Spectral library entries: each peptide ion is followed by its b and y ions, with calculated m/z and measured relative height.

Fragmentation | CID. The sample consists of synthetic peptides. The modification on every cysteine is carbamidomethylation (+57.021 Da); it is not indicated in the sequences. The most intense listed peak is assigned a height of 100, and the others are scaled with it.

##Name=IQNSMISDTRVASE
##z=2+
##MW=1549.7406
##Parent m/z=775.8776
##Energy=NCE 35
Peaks
'235.092' '6' "y(2)"
'242.150' '6' "b(2)"
'306.130' '3' "y(3)"
'356.193' '5' "b(3)"
'405.198' '5' "y(4)"
'443.225' '5' "b(4)"
'554.769' '1' "y(10) 2+"
'561.299' '15' "y(5)"
'574.265' '25' "b(5)"
'623.316' '13' "b(11) 2+"
'655.306' '4' "y(12) 2+"
'658.835' '50' "b(12) 2+"
'662.347' '44' "y(6)"
'687.349' '23' "b(6)"
'702.351' '29' "b(13) 2+"
'719.336' '10' "y(13) 2+"
'864.406' '100' "y(8)"
'889.408' '12' "b(8)"
'977.490' '72' "y(9)"
'990.456' '6' "b(9)"
'1108.530' '18' "y(10)"
'1146.557' '25' "b(10)"
'1195.562' '13' "y(11)"
'1245.626' '24' "b(11)"
'1309.605' '50' "y(12)"
'1316.663' '27' "b(12)"
END

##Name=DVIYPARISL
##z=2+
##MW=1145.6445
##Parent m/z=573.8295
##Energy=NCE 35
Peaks
'215.103' '16' "b(2)"
'219.134' '3' "y(2)"
'328.187' '44' "b(3)"
'328.708' '6' "y(6) 2+"
'332.218' '2' "y(3)"
'410.240' '7' "y(7) 2+"
'464.766' '2' "b(8) 2+"
'466.782' '28' "y(8) 2+"
'488.319' '4' "y(4)"
'491.250' '46' "b(4)"
'508.282' '12' "b(9) 2+"
'516.316' '4' "y(9) 2+"
'559.356' '5' "y(5)"
'588.303' '1' "b(5)"
'656.409' '100' "y(6)"
'659.340' '2' "b(6)"
'815.441' '3' "b(7)"
'819.472' '56' "y(7)"
'928.525' '6' "b(8)"
'932.556' '13' "y(8)"
'1015.557' '4' "b(9)"
END

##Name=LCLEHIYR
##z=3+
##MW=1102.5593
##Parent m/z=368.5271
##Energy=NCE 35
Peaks
'274.122' '13' "b(2)"
'294.666' '9' "y(4) 2+"
'327.157' '8' "b(5) 2+"
'338.182' '6' "y(2)"
'359.188' '7' "y(5) 2+"
'415.730' '47' "y(6) 2+"
'451.266' '8' "y(3)"
'495.745' '100' "y(7) 2+"
'516.249' '1' "b(4)"
'588.325' '3' "y(4)"
'653.308' '2' "b(5)"
END

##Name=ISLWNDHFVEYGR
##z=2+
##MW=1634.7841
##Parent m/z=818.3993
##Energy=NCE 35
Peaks
'232.140' '1' "y(2)"
'314.207' '1' "b(3)"
'385.695' '1' "y(6) 2+"
'395.204' '41' "y(3)"
'454.225' '3' "y(7) 2+"
'500.287' '7' "b(4)"
'507.246' '2' "b(8) 2+"
'511.738' '2' "y(8) 2+"
'524.246' '40' "y(4)"
'556.780' '2' "b(9) 2+"
'568.760' '19' "y(9) 2+"
'614.330' '6' "b(5)"
'623.315' '40' "y(5)"
'661.799' '74' "y(10) 2+"
'702.833' '2' "b(11) 2+"
'718.341' '100' "y(11) 2+"
'729.357' '12' "b(6)"
'731.344' '3' "b(12) 2+"
'761.857' '69' "y(12) 2+"
'770.383' '57' "y(6)"
'866.416' '19' "b(7)"
'907.442' '83' "y(7)"
'1013.484' '28' "b(8)"
'1022.469' '54' "y(8)"
'1112.552' '31' "b(9)"
'1136.512' '91' "y(9)"
'1241.595' '43' "b(10)"
'1322.591' '33' "y(10)"
'1404.658' '16' "b(11)"
'1435.675' '3' "y(11)"
'1461.680' '5' "b(12)"
END

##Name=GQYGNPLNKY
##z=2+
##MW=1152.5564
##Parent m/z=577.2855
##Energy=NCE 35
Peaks
'182.081' '11' "y(1)"
'186.087' '28' "b(2)"
'310.176' '29' "y(2)"
'349.151' '27' "b(3)"
'406.172' '10' "b(4)"
'424.219' '53' "y(3)"
'484.745' '49' "y(8) 2+"
'486.749' '50' "b(9) 2+"
'520.215' '46' "b(5)"
'537.303' '5' "y(4)"
'548.775' '5' "y(9) 2+"
'617.268' '6' "b(6)"
'634.356' '78' "y(5)"
'730.352' '34' "b(7)"
'748.399' '20' "y(6)"
'805.420' '80' "y(7)"
'844.395' '33' "b(8)"
'968.484' '100' "y(8)"
'972.490' '20' "b(9)"
END

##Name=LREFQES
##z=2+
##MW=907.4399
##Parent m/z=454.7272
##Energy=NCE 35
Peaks
'235.092' '12' "y(2)"
'270.192' '7' "b(2)"
'337.685' '7' "b(5) 2+"
'363.151' '6' "y(3)"
'399.235' '3' "b(3)"
'402.206' '100' "b(6) 2+"
'510.219' '2' "y(4)"
'546.303' '7' "b(4)"
'639.262' '9' "y(5)"
'674.362' '42' "b(5)"
'803.405' '26' "b(6)"
END

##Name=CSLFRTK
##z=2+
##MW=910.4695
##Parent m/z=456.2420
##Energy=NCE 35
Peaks
'147.113' '4' "y(1)"
'248.070' '32' "b(2)"
'276.169' '4' "y(4) 2+"
'332.711' '13' "y(5) 2+"
'361.154' '30' "b(3)"
'376.227' '13' "y(6) 2+"
'383.189' '13' "b(6) 2+"
'404.262' '32' "y(3)"
'551.330' '92' "y(4)"
'664.324' '100' "b(5)"
'751.446' '19' "y(6)"
'765.371' '17' "b(6)"
END

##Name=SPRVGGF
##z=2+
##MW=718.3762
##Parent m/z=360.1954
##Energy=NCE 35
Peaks
'166.086' '85' "y(1)"
'185.092' '14' "b(2)"
'223.108' '40' "y(2)"
'277.656' '8' "b(6) 2+"
'280.129' '18' "y(3)"
'316.679' '100' "y(6) 2+"
'341.193' '34' "b(3)"
'379.198' '20' "y(4)"
'440.262' '44' "b(4)"
'497.283' '44' "b(5)"
'535.299' '55' "y(5)"
'554.305' '95' "b(6)"
'632.352' '11' "y(6)"
END

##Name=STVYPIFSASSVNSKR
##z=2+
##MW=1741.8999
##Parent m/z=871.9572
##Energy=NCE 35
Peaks
'288.155' '4' "b(3)"
'390.246' '3' "y(3)"
'451.219' '4' "b(4)"
'504.289' '7' "y(4)"
'541.783' '7' "y(10) 2+"
'548.271' '1' "b(5)"
'598.325' '3' "y(11) 2+"
'603.357' '5' "y(5)"
'646.852' '100' "y(12) 2+"
'661.356' '4' "b(6)"
'690.389' '9' "y(6)"
'728.383' '65' "y(13) 2+"
'777.421' '27' "y(7)"
'784.901' '2' "b(15) 2+"
'808.424' '8' "b(7)"
'828.441' '5' "y(15) 2+"
'848.458' '16' "y(8)"
'895.456' '2' "b(8)"
'935.490' '31' "y(9)"
'966.493' '1' "b(9)"
'1053.525' '1' "b(10)"
'1082.559' '31' "y(10)"
'1195.643' '8' "y(11)"
'1239.626' '2' "b(12)"
'1292.696' '94' "y(12)"
'1455.759' '5' "y(13)"
'1568.796' '3' "b(15)"
END

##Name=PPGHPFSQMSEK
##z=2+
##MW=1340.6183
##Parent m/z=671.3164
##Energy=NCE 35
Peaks
'195.113' '2' "b(2)"
'252.134' '2' "b(3)"
'276.155' '3' "y(2)"
'317.161' '3' "b(6) 2+"
'363.187' '9' "y(3)"
'389.193' '30' "b(4)"
'424.706' '6' "b(8) 2+"
'477.223' '3' "y(8) 2+"
'486.246' '2' "b(5)"
'490.226' '3' "b(9) 2+"
'494.228' '7' "y(4)"
'533.742' '5' "b(10) 2+"
'545.753' '7' "y(9) 2+"
'574.264' '5' "y(10) 2+"
'598.264' '8' "b(11) 2+"
'622.286' '3' "y(5)"
'622.790' '85' "y(11) 2+"
'633.314' '8' "b(6)"
'709.319' '9' "y(6)"
'720.346' '3' "b(7)"
'848.405' '11' "b(8)"
'856.387' '5' "y(7)"
'953.440' '100' "y(8)"
'979.445' '17' "b(9)"
'1066.477' '11' "b(10)"
'1090.499' '7' "y(9)"
'1147.520' '9' "y(10)"
'1195.520' '23' "b(11)"
'1244.573' '6' "y(11)"
END

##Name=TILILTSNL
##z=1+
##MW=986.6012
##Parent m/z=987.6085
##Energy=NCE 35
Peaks
'328.223' '6' "b(3)"
'333.177' '2' "y(3)"
'434.225' '4' "y(4)"
'441.307' '21' "b(4)"
'547.309' '25' "y(5)"
'554.391' '36' "b(5)"
'655.439' '35' "b(6)"
'660.393' '25' "y(6)"
'742.471' '28' "b(7)"
'773.477' '18' "y(7)"
'856.514' '100' "b(8)"
END